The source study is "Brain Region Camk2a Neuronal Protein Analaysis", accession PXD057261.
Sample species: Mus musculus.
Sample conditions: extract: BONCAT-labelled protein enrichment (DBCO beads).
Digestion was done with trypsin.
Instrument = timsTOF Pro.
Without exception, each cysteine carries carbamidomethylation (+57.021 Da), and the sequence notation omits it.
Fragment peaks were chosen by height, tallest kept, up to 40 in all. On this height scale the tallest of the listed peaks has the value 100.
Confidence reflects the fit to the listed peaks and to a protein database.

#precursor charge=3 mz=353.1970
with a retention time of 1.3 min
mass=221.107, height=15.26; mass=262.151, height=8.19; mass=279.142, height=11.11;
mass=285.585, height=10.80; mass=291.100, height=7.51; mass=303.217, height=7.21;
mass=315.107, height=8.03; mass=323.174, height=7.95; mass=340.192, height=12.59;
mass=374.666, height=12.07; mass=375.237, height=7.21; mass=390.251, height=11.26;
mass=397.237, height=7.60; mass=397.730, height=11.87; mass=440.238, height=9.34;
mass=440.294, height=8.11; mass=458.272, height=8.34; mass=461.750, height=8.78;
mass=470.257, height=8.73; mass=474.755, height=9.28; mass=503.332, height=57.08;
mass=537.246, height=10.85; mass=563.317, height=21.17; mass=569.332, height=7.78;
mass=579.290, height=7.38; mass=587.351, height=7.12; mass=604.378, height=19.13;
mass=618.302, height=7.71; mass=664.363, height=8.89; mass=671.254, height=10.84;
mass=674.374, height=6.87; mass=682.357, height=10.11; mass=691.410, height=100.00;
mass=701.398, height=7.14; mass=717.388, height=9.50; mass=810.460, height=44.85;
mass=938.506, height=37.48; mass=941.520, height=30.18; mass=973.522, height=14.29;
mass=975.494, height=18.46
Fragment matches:
ion	m/z
y2 +RK	303.217
y3 +S	390.251
y4 +L	503.332
y5 +T	604.378
y6 +S	691.410
y5-NH3	587.351
y6-NH3	674.374
y7-H2O	810.460
y8-H2O	938.506
y8-NH3²⁺	470.257
b5-H2O	537.246
int TLSR	458.272
Best match: TQHSTLSRK
Assignment confidence: 99%
Modified residues: none
Calculated monoisotopic mass: 1056.5676 Da
Precursor error: +1.5 ppm
Share of listed intensity explained: 51%
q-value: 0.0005
Residues the ladder does not order: T1-H3, R8-K9